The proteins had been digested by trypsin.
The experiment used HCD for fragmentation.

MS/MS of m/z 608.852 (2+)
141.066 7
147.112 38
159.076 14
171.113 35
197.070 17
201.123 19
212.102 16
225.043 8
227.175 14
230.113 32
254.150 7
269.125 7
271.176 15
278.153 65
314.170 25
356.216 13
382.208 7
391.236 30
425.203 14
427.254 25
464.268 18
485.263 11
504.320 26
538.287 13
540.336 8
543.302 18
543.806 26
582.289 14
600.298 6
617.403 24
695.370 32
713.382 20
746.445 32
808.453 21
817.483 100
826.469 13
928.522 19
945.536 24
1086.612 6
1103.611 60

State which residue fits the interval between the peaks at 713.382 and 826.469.
The residue matching the gap of 113.087 is leucine or isoleucine (L/I), residue mass 113.084.

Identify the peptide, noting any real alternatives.
- IGTQAELLIMK (confidence 99%)

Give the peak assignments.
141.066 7 int(GT-18)
147.112 38 y1
159.076 14 int(GT)
171.113 35 b2
197.070 17 ?
201.123 19 ?
212.102 16 int(TQ-18)
225.043 8 ?
227.175 14 int(LL)
230.113 32 int(TQ)
254.150 7 b3-18
269.125 7 ?
271.176 15 ?
278.153 65 y2
314.170 25 int(AEL)
356.216 13 int(ELL)
382.208 7 b4-18
391.236 30 y3
425.203 14 ?
427.254 25 int(AELL)
464.268 18 y8-18^2
485.263 11 ?
504.320 26 y4
538.287 13 ?
540.336 8 ?
543.302 18 y10-18^2
543.806 26 ?
582.289 14 b6-18
600.298 6 b6
617.403 24 y5
695.370 32 b7-18
713.382 20 b7
746.445 32 y6
808.453 21 b8-18
817.483 100 y7
826.469 13 b8
928.522 19 y8-17
945.536 24 y8
1086.612 6 ?
1103.611 60 y10

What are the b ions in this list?
b2, b6, b7 and b8.

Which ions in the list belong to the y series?
y1, y2, y3, y4, y5, y6, y7, y8 and y10.

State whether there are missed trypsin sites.
Missed cleavages: none.